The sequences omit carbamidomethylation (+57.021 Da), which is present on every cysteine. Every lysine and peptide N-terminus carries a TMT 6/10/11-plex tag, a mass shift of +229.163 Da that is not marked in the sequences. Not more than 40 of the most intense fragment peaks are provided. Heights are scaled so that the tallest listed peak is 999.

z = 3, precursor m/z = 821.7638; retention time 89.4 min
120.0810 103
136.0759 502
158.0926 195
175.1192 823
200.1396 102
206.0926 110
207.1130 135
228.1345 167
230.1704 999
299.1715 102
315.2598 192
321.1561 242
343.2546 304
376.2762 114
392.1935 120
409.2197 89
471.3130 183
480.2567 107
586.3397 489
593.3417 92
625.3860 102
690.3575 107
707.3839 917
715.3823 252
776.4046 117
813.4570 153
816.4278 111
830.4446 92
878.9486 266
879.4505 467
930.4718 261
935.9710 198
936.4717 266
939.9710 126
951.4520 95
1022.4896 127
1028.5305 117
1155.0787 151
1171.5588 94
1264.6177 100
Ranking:
- LQDETNLRLEAEN[Deamidated]NLAAYR - 0.99
Mods: deamidation on N13; Monoisotopic mass: 2462.2604 Da; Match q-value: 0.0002; Species: Mus musculus; Measured neutral mass: 2462.270 Da
Peak annotations: whole tag 230.1704; y6 707.3839; y1 175.1192; immonium Y 136.0759; b3 586.3397; b13 2+ M+1 879.4505; b1 343.2546; b13 2+ 878.9486; b14 2+ M+1 936.4717; b6 930.4718; b4 715.3823; y2-NH3 321.1561; b14 2+ 935.9710; y1-NH3 158.0926; a1 315.2598; b2 471.3130; internal NL 228.1345; y9 1022.4896; y3-NH3 392.1935; b5 816.4278; y4 480.2567; y6-NH3 690.3575; internal NLA 299.1715; internal NL-CO 200.1396; y11 1264.6177; y8 951.4520; y5 593.3417; y3 409.2197

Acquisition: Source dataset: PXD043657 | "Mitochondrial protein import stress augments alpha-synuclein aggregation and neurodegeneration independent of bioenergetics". Sampled organism(s): Mus musculus. Sample details: material: spinal cord, Triton X-100 insoluble fraction; extract: 0.5% Triton X-100 insoluble fraction. The proteins underwent trypsin digestion. MS used: Orbitrap Fusion Lumos.